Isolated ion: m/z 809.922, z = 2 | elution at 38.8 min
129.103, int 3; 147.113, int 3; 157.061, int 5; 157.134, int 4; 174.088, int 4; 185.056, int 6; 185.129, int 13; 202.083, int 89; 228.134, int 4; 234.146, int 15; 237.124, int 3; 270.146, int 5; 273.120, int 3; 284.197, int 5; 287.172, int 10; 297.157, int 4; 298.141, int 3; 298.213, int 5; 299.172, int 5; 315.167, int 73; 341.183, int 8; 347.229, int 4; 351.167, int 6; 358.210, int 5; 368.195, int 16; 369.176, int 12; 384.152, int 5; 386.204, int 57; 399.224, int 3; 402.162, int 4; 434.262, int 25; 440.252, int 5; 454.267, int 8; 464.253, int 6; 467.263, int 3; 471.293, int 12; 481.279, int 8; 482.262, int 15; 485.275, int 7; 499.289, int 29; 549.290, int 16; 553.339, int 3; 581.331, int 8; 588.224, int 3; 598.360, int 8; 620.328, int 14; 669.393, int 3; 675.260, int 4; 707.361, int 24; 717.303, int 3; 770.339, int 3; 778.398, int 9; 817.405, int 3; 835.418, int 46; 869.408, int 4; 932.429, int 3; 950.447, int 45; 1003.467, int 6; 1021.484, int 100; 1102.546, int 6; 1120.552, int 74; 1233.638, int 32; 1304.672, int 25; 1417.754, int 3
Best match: SNIALVADGASADSLSK (confidence 99%)
PTMs: none
Formula: C67H115N19O27
Calculated mass: 1617.8210 Da
Matched intensity: 91%
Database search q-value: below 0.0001
Observed mass: 1617.829 Da
Residues the ladder does not order: S1-N2
Annotation:
129.103 y(1)-H2O+
147.113 y(1)+
157.134 int(IA-CO)
174.088 a(2)+
185.056 b(2)-NH3+
185.129 int(IA)
202.083 b(2)+
228.134 int(NI)
234.146 y(2)+
284.197 int(ALV)
287.172 a(3)+
297.157 b(3)-H2O+
298.141 b(3)-NH3+
298.213 int(IAL)
299.172 int(NIA)
315.167 b(3)+
347.229 y(3)+
358.210 a(4)+
368.195 b(4)-H2O+
369.176 b(4)-NH3+
386.204 b(4)+
399.224 int(LVAD)
434.262 y(4)+
471.293 a(5)+
481.279 b(5)-H2O+
482.262 b(5)-NH3+
499.289 b(5)+
549.290 y(5)+
581.331 b(6)-NH3+
598.360 b(6)+
620.328 y(6)+
669.393 b(7)+
707.361 y(7)+
778.398 y(8)+
817.405 y(9)-H2O+
835.418 y(9)+
932.429 y(10)-H2O+
950.447 y(10)+
1003.467 y(11)-H2O+
1021.484 y(11)+
1102.546 y(12)-H2O+
1120.552 y(12)+
1233.638 y(13)+
1304.672 y(14)+
1417.754 y(15)+

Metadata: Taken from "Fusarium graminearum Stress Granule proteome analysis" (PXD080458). The sample is from Fusarium graminearum. Recorded for this sample: extract: stress granule-enriched fraction. The sample was digested using trypsin. These spectra were measured on Q Exactive.